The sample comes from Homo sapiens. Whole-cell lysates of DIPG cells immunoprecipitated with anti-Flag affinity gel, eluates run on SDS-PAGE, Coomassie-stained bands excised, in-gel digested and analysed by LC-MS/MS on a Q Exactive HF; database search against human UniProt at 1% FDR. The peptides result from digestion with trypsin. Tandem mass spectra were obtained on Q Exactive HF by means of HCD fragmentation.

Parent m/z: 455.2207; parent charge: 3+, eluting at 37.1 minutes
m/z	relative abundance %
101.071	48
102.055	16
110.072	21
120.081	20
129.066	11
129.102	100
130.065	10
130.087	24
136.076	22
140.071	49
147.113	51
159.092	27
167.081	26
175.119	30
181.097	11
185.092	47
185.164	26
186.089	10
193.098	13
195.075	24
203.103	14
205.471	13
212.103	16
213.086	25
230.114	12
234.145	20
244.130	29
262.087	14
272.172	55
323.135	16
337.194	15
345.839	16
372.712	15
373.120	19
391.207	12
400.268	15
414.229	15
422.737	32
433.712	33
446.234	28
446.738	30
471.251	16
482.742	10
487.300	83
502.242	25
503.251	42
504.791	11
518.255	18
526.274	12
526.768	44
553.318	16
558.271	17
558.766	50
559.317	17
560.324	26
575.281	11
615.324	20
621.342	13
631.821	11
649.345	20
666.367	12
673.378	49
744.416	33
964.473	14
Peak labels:
- Imm-Q, 101.071
- a1, 102.055
- Imm-W, 159.092
- y1, 175.119
- a2, 203.103
- b2-H2O, 213.086
- y2, 272.172
- y5^2, 337.194
- y6^2, 372.712
- y3, 400.268
- y7-CH4SO^2, 414.229
- y7^2, 446.234
- y7^2+i, 446.738
- y8-CH4SO^2, 471.251
- y4, 487.300
- y8^2, 503.251
- y9-H2O^2, 558.271
- y9-NH3^2, 558.766
- y5, 673.378
- y6, 744.416
Top candidate: ETQNM[+15.9949]AWSKPR (confident)
Chemical formula: C57H90N18O19S
Monoisotopic mass: 1362.6350 Da
Share of listed intensity explained: 39%
Backbone bonds with an ion: 8 of 10
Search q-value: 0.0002
Source protein: Mitochondrial import inner membrane translocase subunit Tim23 (TIMM23, O14925)
Location: 102-112
Species: Homo sapiens
Precursor neutral mass: 1362.640 Da
Order not shown by the fragments: E1-Q3